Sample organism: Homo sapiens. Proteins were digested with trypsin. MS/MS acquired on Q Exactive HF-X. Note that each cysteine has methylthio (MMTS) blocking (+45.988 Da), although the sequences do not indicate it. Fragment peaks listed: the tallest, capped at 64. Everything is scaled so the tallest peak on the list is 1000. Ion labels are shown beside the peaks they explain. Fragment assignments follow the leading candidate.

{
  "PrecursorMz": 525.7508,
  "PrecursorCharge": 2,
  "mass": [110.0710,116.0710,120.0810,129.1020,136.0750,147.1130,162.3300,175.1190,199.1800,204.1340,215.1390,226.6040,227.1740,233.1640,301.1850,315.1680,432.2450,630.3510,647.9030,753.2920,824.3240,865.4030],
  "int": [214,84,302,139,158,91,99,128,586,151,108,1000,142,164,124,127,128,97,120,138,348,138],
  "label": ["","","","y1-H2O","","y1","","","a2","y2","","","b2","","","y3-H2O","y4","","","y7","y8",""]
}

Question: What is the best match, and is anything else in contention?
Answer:
1) LLACGDVEGK (confidence 0.99)

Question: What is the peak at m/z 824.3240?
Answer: The peak at m/z 824.3240 comes from y8, that is, the last 8 residues (ACGDVEGK), charge 1+.